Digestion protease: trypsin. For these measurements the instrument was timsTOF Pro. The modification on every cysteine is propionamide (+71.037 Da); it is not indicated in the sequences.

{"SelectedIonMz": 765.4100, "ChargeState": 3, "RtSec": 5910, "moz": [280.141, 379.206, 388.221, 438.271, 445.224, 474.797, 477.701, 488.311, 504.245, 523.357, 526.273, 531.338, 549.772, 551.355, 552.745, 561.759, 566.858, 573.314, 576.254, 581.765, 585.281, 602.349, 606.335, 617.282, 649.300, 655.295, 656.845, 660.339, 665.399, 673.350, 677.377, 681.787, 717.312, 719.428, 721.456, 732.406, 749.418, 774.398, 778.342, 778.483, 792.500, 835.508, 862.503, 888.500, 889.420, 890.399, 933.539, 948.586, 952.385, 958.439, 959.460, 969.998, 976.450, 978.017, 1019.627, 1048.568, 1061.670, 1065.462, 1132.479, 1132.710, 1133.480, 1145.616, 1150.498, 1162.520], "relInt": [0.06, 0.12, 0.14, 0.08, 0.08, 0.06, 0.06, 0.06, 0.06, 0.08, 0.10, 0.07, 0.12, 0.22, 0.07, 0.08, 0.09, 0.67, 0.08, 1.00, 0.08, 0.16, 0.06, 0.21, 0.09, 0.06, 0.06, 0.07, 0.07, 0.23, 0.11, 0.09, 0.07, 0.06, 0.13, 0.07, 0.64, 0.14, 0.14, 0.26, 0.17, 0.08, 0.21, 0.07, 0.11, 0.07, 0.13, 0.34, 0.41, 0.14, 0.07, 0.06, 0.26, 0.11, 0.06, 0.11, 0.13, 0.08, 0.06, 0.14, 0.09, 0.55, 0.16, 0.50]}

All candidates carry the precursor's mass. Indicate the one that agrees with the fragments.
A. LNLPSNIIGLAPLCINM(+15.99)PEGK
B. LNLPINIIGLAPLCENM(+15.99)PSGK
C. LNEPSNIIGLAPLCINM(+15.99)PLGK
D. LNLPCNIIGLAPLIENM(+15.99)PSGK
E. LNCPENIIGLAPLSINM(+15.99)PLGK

(B)
Looking at matched b and y ions, we get 1 for A, 15 for B, 1 for C, 4 for D and 0 for E.

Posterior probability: 0.99
Assignments: 388.221 = y4; 649.300 = y6 +NM(+15.99); 778.342 = y7 +E; 952.385 = y8 +C; 1065.462 = y9 +L; 1162.520 = y10 +P; 581.765 = y10(2+); 617.282 = y11(2+) +A; 438.271 = b4; 551.355 = b5 +I; 665.399 = b6 +N; 778.483 = b7 +I; 948.586 = b9 +IG; 1061.670 = b10 +L; 1132.710 = b11 +A; 585.281 = y11-CH4SO(2+); 523.357 = a5
Looks chimeric with: AAHVFFTDSCPDALFNELVK/3 at m/z 765.71, with 280.141 = b3; 379.206 = b4; 488.311 = y4; 602.349 = y5; 673.350 = b6; 749.418 = y6; 774.398 = b7; 862.503 = y7; 889.420 = b8; 933.539 = y8; 976.450 = b9; 1048.568 = y9; 1145.616 = y10; 1150.498 = b10